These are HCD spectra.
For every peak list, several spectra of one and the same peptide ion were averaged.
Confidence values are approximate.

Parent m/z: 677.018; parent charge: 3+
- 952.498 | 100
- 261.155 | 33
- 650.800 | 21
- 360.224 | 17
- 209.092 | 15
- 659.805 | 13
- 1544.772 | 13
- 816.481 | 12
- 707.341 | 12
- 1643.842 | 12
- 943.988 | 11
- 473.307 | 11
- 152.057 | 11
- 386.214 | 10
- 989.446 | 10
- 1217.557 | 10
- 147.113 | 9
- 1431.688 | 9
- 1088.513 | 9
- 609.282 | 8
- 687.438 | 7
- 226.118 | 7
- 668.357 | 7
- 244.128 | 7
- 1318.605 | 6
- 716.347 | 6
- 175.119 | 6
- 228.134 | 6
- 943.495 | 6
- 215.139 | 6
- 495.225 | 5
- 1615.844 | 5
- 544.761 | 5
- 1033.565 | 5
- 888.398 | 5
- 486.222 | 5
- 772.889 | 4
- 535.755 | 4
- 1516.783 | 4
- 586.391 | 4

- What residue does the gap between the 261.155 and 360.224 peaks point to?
  The distance between the peaks is 99.069, which fits the residue mass of valine (V), 99.068.

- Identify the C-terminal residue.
  Lysine [K].

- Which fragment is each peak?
  147.11: y(1)
261.16: y(2)
360.22: y(3)
473.31: y(4)
586.39: y(5)
687.44: y(6)
816.48: y(7)
1643.84: y(14)
386.21: b(3)
244.13: y(2)-NH3

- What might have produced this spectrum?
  {"TQRPSTC(nem)NTVETLLVNK": "99%"}

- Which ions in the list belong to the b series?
  b3.

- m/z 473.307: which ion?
  That peak, m/z 473.307, is y(4): the last 4 residues (LVNK), charge 1+.